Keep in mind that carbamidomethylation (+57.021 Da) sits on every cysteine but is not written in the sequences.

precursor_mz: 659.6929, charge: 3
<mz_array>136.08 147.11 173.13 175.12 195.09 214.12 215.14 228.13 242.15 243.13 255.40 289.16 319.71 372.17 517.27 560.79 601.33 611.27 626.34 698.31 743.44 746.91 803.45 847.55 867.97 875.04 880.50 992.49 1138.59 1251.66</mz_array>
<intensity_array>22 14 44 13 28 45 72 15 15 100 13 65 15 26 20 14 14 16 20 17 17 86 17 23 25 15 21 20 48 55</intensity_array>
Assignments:
175.12	y1 +R
289.16	y2 +N
517.27	y4 +LD
743.44	y6 +LI
880.50	y7 +H
1138.59	y9 +EE
1251.66	y10 +L
626.34	y10++
746.91	y13++ +GAL
803.45	y14++ +L
867.97	y15++ +E
243.13	b2 +IE
372.17	b3 +E
560.79	y9-H2O++
215.14	a2
242.15	internal LGA
Putative peptide: IEELGALLEEHLILDNR (50%); or IEELGAILEEHLILDNR (50%)
The I/L forms fit the peaks equally well.

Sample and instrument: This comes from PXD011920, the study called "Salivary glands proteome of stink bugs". Cleavage enzyme: trypsin. Acquisition was done on Q Exactive Plus.